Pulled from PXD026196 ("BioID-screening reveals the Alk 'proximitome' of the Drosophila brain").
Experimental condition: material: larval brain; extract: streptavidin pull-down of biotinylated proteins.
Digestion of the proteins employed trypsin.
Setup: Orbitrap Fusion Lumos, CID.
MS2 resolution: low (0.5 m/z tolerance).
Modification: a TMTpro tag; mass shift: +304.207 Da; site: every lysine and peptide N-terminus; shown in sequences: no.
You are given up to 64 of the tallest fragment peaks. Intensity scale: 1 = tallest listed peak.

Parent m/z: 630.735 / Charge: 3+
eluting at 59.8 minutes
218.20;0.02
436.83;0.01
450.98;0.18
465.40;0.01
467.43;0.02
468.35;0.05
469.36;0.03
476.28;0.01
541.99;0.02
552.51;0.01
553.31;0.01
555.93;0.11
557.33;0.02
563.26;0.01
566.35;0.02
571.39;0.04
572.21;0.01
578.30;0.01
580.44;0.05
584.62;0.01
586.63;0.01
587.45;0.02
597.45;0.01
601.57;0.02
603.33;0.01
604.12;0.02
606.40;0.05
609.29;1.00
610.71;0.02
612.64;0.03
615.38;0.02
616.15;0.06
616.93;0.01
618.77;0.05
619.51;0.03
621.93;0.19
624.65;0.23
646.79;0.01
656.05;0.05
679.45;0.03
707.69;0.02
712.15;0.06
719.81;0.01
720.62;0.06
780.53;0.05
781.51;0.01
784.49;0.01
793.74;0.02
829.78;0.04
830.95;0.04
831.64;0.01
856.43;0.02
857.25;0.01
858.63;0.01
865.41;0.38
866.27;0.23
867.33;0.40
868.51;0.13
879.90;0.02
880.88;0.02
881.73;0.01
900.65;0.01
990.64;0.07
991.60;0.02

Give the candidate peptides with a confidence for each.
YKPITVEK
Confidence: 0.98
Other possibilities: none

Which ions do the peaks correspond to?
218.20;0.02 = ?
436.83;0.01 = ?
450.98;0.18 = b2²⁺
465.40;0.01 = ?
467.43;0.02 = ?
468.35;0.05 = b1
469.36;0.03 = ?
476.28;0.01 = ?
541.99;0.02 = ?
552.51;0.01 = ?
553.31;0.01 = ?
555.93;0.11 = b4²⁺
557.33;0.02 = ?
563.26;0.01 = ?
566.35;0.02 = ?
571.39;0.04 = ?
572.21;0.01 = ?
578.30;0.01 = ?
580.44;0.05 = y2
584.62;0.01 = ?
586.63;0.01 = ?
587.45;0.02 = ?
597.45;0.01 = ?
601.57;0.02 = ?
603.33;0.01 = ?
604.12;0.02 = ?
606.40;0.05 = b5²⁺
609.29;1.00 = ?
610.71;0.02 = ?
612.64;0.03 = ?
615.38;0.02 = ?
616.15;0.06 = ?
616.93;0.01 = ?
618.77;0.05 = ?
619.51;0.03 = ?
621.93;0.19 = ?
624.65;0.23 = p-H2O³⁺
646.79;0.01 = ?
656.05;0.05 = b6²⁺
679.45;0.03 = y3
707.69;0.02 = ?
712.15;0.06 = ?
719.81;0.01 = ?
720.62;0.06 = b7²⁺
780.53;0.05 = y4
781.51;0.01 = y4 13C
784.49;0.01 = ?
793.74;0.02 = ?
829.78;0.04 = ?
830.95;0.04 = ?
831.64;0.01 = ?
856.43;0.02 = ?
857.25;0.01 = ?
858.63;0.01 = ?
865.41;0.38 = ?
866.27;0.23 = ?
867.33;0.40 = ?
868.51;0.13 = ?
879.90;0.02 = ?
880.88;0.02 = ?
881.73;0.01 = ?
900.65;0.01 = ?
990.64;0.07 = y6
991.60;0.02 = y6 13C

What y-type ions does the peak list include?
y2, y3, y4 and y6.

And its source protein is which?
Ribosome biogenesis regulatory protein (CG32409, Q8MR24), residues 30 to 37; number of other genes with the same peptide: 1.

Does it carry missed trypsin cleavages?
It has none.